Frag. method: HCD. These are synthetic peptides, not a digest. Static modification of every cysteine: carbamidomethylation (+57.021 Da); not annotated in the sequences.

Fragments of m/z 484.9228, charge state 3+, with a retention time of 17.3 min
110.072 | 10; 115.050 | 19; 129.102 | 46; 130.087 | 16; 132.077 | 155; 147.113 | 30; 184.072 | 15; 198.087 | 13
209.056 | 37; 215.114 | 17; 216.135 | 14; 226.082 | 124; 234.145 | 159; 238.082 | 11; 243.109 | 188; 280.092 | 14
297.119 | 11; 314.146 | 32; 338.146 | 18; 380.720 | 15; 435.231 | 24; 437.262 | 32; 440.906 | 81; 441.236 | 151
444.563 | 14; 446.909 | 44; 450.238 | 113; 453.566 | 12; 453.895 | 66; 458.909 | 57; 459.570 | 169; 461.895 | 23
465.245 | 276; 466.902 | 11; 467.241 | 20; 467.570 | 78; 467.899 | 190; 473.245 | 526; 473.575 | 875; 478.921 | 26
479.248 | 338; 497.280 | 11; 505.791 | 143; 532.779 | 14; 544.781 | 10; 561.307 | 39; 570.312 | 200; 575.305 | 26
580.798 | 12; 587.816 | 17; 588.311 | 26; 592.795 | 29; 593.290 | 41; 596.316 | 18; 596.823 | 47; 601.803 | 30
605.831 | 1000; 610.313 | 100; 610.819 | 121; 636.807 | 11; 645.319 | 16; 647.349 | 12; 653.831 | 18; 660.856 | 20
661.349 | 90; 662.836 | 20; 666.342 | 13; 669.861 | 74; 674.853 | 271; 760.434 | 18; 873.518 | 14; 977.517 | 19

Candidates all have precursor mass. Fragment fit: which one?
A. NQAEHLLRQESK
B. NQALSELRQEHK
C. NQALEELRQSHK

Answer: A

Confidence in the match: near certain
Matched peaks:
mz,ion
147.113,y1
234.145,y2
647.349,y5
760.434,y6
380.720,y6++
873.518,y7
437.262,y7++
505.791,y8++
570.312,y9++
605.831,y10++
669.861,y11++
446.909,y11+++
243.109,b2
314.146,b3
610.313,b10++
653.831,b11++
129.102,y1-H2O
130.087,y1-NH3
216.135,y2-H2O
497.280,y8-NH3++
561.307,y9-H2O++
596.823,y10-H2O++
660.856,y11-H2O++
661.349,y11-NH3++
226.082,b2-NH3
297.119,b3-NH3
601.803,b10-NH3++
645.319,b11-NH3++
215.114,a2
478.921,precursor-H2O+++
479.248,precursor-NH3+++
338.146,int AEH
110.072,Imm-H
610.819,b10++ M+1